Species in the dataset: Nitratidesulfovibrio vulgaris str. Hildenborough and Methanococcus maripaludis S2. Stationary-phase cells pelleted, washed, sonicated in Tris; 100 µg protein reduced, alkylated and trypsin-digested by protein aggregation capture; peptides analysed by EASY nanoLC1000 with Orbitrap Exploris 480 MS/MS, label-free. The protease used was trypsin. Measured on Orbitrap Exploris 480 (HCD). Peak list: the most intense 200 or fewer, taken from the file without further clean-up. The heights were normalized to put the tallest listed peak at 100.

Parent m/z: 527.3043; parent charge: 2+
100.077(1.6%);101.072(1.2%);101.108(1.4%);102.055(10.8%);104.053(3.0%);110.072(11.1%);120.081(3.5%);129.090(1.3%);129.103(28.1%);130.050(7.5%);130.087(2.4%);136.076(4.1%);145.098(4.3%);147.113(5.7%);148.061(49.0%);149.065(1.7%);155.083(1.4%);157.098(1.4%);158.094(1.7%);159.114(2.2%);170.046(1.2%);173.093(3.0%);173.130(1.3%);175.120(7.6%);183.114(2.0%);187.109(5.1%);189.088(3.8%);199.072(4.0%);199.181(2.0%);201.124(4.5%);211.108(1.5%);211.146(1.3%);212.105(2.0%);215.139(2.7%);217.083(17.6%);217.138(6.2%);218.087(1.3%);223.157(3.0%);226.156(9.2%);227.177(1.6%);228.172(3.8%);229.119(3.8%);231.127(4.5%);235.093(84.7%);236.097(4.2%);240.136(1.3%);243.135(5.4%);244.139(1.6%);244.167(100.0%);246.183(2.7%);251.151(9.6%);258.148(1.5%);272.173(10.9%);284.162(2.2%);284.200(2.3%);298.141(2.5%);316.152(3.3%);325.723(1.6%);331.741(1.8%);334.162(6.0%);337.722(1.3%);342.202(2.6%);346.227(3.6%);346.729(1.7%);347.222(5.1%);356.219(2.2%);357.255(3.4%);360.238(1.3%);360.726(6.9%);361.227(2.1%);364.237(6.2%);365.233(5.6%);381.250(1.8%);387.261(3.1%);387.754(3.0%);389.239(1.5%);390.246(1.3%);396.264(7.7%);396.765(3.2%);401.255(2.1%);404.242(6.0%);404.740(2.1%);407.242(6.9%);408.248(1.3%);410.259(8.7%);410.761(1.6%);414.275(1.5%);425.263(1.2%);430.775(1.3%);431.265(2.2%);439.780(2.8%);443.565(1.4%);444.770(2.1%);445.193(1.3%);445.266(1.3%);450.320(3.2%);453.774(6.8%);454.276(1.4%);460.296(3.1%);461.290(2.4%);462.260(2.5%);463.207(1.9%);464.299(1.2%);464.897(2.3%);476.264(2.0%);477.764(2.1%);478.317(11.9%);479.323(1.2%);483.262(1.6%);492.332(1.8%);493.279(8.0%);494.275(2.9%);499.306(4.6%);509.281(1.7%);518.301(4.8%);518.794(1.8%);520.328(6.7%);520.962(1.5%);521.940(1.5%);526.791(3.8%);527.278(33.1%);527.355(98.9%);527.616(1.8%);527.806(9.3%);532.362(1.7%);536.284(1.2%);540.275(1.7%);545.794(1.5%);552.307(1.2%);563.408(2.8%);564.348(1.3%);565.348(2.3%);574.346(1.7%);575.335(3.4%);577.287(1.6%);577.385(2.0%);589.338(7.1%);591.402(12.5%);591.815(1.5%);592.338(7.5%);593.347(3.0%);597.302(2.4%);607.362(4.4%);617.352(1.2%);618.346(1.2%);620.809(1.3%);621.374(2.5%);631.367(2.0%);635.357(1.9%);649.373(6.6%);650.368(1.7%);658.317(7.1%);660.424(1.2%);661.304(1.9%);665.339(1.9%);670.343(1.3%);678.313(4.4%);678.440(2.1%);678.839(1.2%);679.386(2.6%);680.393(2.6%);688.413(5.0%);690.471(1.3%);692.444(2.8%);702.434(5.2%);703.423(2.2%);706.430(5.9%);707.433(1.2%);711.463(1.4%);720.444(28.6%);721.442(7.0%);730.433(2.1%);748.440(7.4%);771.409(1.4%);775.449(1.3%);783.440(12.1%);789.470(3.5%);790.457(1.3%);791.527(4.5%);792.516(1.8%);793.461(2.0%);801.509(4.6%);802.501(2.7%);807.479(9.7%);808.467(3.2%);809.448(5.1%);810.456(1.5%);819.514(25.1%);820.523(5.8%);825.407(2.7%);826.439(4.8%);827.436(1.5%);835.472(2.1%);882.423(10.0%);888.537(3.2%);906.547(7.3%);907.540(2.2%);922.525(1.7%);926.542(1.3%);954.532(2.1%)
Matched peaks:
148.061	y1
235.093	y2
334.162	y3
463.207	y4
826.439	y7
954.532	y8
228.172	b2
365.233	b3
478.317	b4
591.402	b5
720.444	b6
360.726	b6(2+)
819.514	b7
410.259	b7(2+)
906.547	b8
453.774	b8(2+)
130.050	y1-H2O
217.083	y2-H2O
316.152	y3-H2O
445.193	y4-H2O
211.146	b2-NH3
347.222	b3-H2O
461.290	b4-NH3
702.434	b6-H2O
703.423	b6-NH3
801.509	b7-H2O
401.255	b7-H2O(2+)
888.537	b8-H2O
444.770	b8-H2O(2+)
450.320	a4
563.408	a5
518.301	precursor-H2O(2+)
518.794	precursor-NH3(2+)
159.114	VS-CO internal
187.109	VS internal
199.181	LI-CO internal
201.124	EV-CO internal
211.108	EV-H2O internal
215.139	IE-CO internal
223.157	HL-CO internal
227.177	LI internal
229.119	EV internal
243.135	IE internal
251.151	HL internal
342.202	IEV internal
356.219	LIE internal
364.237	HLI internal
492.332	KHLI internal
493.279	HLIE internal
101.108	immonium K
102.055	immonium E
110.072	immonium H
149.065	y1 13C
218.087	y2-H2O 13C
236.097	y2 13C
244.139	IE internal 13C
361.227	b6(2+) 13C
410.761	b7(2+) 13C
454.276	b8(2+) 13C
479.323	b4 13C
721.442	b6 13C
820.523	b7 13C
827.436	y7 13C
Top hit: VKHLIEVSE
Confidence: 0.99
Modified residues: none
Precursor mass error: +7.1 ppm
Explained intensity: 41%
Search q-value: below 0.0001
Protein match: Large ribosomal subunit protein uL30 (rpmD, Q72CG2)
Protein positions: 48-56
Protein's organism: Nitratidesulfovibrio vulgaris
Measured neutral mass: 1052.594 Da
Residues whose order the peaks leave open: none